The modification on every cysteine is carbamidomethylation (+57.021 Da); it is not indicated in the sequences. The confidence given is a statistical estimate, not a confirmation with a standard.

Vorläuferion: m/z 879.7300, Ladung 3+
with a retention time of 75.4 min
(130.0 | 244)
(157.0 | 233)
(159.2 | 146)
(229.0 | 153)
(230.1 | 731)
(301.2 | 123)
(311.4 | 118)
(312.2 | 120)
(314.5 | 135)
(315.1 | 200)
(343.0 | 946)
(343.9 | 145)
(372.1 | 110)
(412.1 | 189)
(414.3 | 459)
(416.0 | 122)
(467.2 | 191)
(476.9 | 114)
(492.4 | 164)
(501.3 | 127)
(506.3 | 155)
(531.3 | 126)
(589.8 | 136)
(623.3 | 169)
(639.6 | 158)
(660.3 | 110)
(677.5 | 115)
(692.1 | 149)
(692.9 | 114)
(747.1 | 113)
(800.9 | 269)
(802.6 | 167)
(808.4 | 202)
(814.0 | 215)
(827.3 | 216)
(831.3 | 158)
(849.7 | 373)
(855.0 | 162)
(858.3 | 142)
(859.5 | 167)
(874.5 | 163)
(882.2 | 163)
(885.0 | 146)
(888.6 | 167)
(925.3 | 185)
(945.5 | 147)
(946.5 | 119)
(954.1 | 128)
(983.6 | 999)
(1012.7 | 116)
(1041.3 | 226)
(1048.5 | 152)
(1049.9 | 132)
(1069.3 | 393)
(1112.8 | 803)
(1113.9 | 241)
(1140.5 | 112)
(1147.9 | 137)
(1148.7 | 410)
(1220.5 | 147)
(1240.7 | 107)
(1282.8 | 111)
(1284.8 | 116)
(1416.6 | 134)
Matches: {"[Carbamyl]-DALASGDPVAAENYFQHGEHYFR": "fairly high, 85%"}
Theoretical neutral mass: 2636.1680 Da
Precursor error: +0.1 ppm
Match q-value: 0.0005
Residues the ladder does not order: G6-V9, N13-Y14, F15-Q16, G18-R23
Peak identities:
(130.0 | 244) = n/a
(157.0 | 233) = y1-H2O
(159.2 | 146) = b1
(229.0 | 153) = n/a
(230.1 | 731) = b2
(301.2 | 123) = n/a
(311.4 | 118) = n/a
(312.2 | 120) = n/a
(314.5 | 135) = n/a
(315.1 | 200) = a3
(343.0 | 946) = b3
(343.9 | 145) = n/a
(372.1 | 110) = n/a
(412.1 | 189) = n/a
(414.3 | 459) = b4
(416.0 | 122) = n/a
(467.2 | 191) = y3-H2O
(476.9 | 114) = n/a
(492.4 | 164) = n/a
(501.3 | 127) = b5
(506.3 | 155) = b11 2+
(531.3 | 126) = n/a
(589.8 | 136) = n/a
(623.3 | 169) = n/a
(639.6 | 158) = n/a
(660.3 | 110) = n/a
(677.5 | 115) = n/a
(692.1 | 149) = n/a
(692.9 | 114) = n/a
(747.1 | 113) = n/a
(800.9 | 269) = n/a
(802.6 | 167) = n/a
(808.4 | 202) = y6
(814.0 | 215) = y12 2+
(827.3 | 216) = y22 3+
(831.3 | 158) = n/a
(849.7 | 373) = y13 2+
(855.0 | 162) = n/a
(858.3 | 142) = n/a
(859.5 | 167) = n/a
(874.5 | 163) = n/a
(882.2 | 163) = n/a
(885.0 | 146) = y14 2+
(888.6 | 167) = n/a
(925.3 | 185) = n/a
(945.5 | 147) = y7
(946.5 | 119) = n/a
(954.1 | 128) = n/a
(983.6 | 999) = n/a
(1012.7 | 116) = n/a
(1041.3 | 226) = n/a
(1048.5 | 152) = n/a
(1049.9 | 132) = n/a
(1069.3 | 393) = y18 2+
(1112.8 | 803) = y19 2+
(1113.9 | 241) = n/a
(1140.5 | 112) = b12
(1147.9 | 137) = y20 2+
(1148.7 | 410) = n/a
(1220.5 | 147) = y9
(1240.7 | 107) = n/a
(1282.8 | 111) = n/a
(1284.8 | 116) = n/a
(1416.6 | 134) = n/a

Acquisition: The specimen is from Methylorubrum extorquens PA1. Recorded for this sample: strain: PA1; material: bacterial cells. Proteolytic enzyme: trypsin. Instrument: Orbitrap Fusion; fragmentation: HCD. Fragment m/z values are accurate only to about 0.5.